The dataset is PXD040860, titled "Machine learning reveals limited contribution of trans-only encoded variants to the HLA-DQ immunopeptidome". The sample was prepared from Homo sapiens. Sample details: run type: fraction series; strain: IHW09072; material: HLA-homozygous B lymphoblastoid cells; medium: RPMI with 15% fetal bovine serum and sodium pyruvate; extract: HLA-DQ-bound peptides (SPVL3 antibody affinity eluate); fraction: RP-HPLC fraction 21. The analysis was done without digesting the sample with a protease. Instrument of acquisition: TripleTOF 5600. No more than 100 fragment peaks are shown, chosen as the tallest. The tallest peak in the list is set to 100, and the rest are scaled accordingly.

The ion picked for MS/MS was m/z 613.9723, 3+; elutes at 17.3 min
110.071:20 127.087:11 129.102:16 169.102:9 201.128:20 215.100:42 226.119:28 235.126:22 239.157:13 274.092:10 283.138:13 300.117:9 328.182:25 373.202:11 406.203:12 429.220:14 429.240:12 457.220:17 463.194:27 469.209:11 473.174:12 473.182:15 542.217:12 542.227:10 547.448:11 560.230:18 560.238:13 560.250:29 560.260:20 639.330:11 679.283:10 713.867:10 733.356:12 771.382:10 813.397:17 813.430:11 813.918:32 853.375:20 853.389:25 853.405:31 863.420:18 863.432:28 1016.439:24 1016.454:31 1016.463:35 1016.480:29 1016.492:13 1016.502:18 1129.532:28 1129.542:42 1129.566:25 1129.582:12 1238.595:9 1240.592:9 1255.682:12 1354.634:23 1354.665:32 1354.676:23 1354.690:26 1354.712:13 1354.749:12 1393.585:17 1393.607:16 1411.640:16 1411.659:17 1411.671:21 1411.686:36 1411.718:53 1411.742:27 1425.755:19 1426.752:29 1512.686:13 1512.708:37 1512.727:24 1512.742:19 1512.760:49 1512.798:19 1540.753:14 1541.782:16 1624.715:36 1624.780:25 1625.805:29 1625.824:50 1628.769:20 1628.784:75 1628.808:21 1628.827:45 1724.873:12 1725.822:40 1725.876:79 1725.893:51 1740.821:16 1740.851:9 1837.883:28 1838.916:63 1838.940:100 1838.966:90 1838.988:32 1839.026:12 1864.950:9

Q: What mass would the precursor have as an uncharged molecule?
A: It is 1838.895 Da, since (m/z − 1.00728) × 3 gives that value.

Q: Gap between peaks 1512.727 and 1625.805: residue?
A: A gap of 113.078 fits leucine or isoleucine (L/I), residue mass 113.084.

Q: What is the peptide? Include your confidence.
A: VDLTGPQLYGVHPHGSY - firm, 99%

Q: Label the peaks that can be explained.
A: Imm-H = 110.071, b2+ = 215.100, b3+ = 328.182, b4+ = 429.240, y4+ = 463.194, y5-H2O+ = 542.227, y5+ = 560.250, y6-H2O+ = 679.283, y15++ = 813.397, y8+ = 853.389, y9+ = 1016.454, y10+ = 1129.542, y11-NH3+ = 1240.592, y12+ = 1354.665, y13+ = 1411.671, y14+ = 1512.727, y15+ = 1625.805, y16+ = 1740.821